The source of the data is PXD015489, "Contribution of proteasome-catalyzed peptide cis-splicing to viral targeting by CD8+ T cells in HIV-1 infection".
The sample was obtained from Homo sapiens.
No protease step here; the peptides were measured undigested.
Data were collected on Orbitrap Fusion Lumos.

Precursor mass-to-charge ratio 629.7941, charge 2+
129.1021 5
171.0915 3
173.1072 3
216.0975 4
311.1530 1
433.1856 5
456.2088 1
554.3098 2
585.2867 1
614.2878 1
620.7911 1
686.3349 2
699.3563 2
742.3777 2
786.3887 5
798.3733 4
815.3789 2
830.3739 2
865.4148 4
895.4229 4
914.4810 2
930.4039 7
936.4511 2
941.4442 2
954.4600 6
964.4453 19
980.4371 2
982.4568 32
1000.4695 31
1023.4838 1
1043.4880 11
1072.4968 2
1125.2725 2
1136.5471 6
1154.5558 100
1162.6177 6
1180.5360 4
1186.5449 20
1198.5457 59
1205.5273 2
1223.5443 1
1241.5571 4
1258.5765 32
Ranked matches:
1. SQLDETSHRW, probability 90%
Chemical formula: C53H79N17O19
Monoisotopic mass: 1257.5738 Da
Mass error: -0.1 ppm
Share of listed intensity explained: 15%
Protein: Kinesin-like protein KIF20A (KIF20A, O95235)
Location: 274-283
Precursor neutral mass: 1257.574 Da
Residues whose order the peaks leave open: S1-Q2, S7-W10
Annotated peaks: 216.0975 b(2) | 585.2867 y(4) | 620.7911 precursor-H2O++ | 686.3349 y(5) | 815.3789 y(6) | 930.4039 y(7) | 1043.4880 y(8) | 1258.5765 precursor